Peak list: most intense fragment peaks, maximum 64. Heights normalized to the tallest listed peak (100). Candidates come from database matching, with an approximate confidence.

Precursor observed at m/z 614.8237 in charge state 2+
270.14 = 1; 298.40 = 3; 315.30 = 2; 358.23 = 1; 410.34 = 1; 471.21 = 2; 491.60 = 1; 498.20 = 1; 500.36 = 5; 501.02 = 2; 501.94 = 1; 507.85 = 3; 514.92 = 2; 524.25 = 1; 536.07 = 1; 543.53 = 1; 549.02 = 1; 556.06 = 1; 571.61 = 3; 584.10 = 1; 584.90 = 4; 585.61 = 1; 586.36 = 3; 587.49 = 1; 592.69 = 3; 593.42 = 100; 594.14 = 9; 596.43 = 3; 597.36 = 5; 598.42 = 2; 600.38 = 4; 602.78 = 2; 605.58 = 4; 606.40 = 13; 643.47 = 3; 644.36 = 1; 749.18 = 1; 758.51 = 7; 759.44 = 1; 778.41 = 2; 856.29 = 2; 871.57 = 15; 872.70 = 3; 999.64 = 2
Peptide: (+43.01)-WKLDYYGIK
Match confidence: 85%
PTMs: carbamylation on the N-terminus; Molecular formula: C60H85N13O15; Mass error: +3.3 ppm; Explained intensity: 19%; Neutral mass: 1227.633 Da; Order taken from the database: Y5-K9
Marked peaks: 643.47 y5, 758.51 y6, 871.57 y7, 999.64 y8, 500.36 y8(2+), 471.21 b3, 586.36 b4, 587.49 b4+i, 644.36 y5+i, 759.44 y6+i, 872.70 y7+i

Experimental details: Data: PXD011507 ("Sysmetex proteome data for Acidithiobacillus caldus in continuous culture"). organism=Acidithiobacillus caldus. Experimental condition: strain: DSM 8584; genome: GCF_000175575.2; setting: axenic continuous culture, 38 °C; medium: Mackintosh basal salt medium with 5 mM potassium tetrathionate, pH 2.0. Digest: trypsin. Spectra were acquired by CID fragmentation; the instrument was LTQ Orbitrap Elite. Low-resolution MS/MS; allow 0.5 m/z on fragment masses.